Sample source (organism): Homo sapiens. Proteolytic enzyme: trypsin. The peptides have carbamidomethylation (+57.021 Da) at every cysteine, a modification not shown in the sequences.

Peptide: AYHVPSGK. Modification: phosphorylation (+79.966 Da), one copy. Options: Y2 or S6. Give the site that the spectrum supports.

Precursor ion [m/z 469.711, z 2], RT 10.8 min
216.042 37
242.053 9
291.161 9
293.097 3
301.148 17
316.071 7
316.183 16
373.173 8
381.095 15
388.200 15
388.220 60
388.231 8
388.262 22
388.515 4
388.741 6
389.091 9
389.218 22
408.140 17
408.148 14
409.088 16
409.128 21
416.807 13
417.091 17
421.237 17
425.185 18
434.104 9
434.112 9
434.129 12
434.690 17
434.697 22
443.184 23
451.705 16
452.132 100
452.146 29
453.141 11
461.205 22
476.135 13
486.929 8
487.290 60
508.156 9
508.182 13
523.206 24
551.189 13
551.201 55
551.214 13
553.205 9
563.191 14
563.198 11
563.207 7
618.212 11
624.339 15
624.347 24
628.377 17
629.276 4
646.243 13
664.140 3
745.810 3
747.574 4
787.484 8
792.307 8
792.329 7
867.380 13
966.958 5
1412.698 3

The peptide is AY[Phospho]HVPSGK; the site is Y2. For y4 at 388.220, b3 at 452.132 and y5 at 487.290, Y2 gives a match and placement on S6 gives none.

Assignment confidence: confident, 99%
Marked peaks: 452.132: b3; 487.290: y5; 388.220: y4; 551.201: b4; 216.042: immonium Y(ph); 523.206: a4; 624.347: y6; 461.205: precursor-NH3 2+; 425.185: y7-H2O 2+; 867.380: y7; 434.129: b3-H2O; 291.161: y3; 792.307: b7